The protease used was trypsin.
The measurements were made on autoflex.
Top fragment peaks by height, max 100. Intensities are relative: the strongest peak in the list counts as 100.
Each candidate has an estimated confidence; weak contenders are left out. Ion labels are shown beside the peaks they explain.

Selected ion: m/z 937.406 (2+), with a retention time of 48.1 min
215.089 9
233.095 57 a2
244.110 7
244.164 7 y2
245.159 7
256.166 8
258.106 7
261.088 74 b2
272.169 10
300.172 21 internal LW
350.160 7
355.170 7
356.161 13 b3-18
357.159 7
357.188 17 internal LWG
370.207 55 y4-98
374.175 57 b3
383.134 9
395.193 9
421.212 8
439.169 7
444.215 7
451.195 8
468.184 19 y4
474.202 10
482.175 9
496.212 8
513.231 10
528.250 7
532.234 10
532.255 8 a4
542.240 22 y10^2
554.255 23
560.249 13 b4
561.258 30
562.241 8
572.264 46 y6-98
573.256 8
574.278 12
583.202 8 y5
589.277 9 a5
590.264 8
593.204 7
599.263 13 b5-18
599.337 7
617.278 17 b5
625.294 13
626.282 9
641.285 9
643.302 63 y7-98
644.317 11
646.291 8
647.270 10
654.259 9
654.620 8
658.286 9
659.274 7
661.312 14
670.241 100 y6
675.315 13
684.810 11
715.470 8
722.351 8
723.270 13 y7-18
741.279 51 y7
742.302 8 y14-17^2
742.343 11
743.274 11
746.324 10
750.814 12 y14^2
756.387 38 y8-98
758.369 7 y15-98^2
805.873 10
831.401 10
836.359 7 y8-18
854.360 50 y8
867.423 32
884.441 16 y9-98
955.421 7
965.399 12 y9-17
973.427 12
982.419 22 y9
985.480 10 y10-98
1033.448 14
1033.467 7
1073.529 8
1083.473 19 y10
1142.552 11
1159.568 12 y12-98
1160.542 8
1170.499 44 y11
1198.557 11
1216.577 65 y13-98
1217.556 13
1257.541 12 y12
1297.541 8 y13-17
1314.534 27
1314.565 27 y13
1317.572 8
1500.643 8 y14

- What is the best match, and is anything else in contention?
  EMLWGSSTQLASDGS[Phospho]PK (prob. 0.99)